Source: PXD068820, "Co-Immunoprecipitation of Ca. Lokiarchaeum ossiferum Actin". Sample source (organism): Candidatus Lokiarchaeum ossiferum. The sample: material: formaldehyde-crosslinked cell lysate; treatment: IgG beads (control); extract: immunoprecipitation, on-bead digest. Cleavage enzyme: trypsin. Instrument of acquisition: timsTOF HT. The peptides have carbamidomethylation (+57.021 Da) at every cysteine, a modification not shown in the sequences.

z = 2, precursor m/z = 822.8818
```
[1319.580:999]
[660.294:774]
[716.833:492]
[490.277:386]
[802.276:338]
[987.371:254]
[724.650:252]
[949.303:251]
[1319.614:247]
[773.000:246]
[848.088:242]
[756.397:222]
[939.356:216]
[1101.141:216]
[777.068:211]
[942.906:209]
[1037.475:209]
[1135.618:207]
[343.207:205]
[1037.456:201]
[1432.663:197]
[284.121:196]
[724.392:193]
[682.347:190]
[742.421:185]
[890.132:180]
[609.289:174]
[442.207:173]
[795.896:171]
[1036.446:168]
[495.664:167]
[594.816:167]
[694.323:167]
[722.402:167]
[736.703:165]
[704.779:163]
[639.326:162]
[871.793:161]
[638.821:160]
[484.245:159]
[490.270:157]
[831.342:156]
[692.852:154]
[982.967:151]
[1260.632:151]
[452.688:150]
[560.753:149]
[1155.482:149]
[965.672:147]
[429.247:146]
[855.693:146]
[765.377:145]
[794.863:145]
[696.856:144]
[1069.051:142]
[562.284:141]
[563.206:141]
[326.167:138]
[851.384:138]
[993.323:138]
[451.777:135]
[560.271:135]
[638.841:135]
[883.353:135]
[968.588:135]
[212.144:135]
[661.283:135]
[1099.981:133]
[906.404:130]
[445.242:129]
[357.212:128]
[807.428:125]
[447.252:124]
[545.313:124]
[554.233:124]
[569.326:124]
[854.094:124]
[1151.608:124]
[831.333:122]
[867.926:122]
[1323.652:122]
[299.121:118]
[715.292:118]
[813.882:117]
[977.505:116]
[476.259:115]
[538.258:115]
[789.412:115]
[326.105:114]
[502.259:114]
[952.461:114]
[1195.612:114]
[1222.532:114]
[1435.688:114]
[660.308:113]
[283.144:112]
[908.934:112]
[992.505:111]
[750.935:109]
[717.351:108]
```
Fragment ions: y11+ at 1319.580 | y11++ at 660.294 | y12++ at 716.833 | y4+ at 490.277 | y3+ at 343.207 | y12+ at 1432.663 | int PDA at 284.121 | b6+ at 609.289 | b10+ at 1155.482 | y13++ at 765.377 | b3+ at 326.167 | p-H2O++ at 813.882 | b5+ at 538.258 | y10+ at 1222.532
Candidate peptides:
#1 DPLPDAWMNDFAPR (0.99)
Mods: none
Chemical formula: C74H105N19O22S
Calculated mass: 1643.7402 Da
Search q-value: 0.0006
Species: Candidatus Lokiarchaeum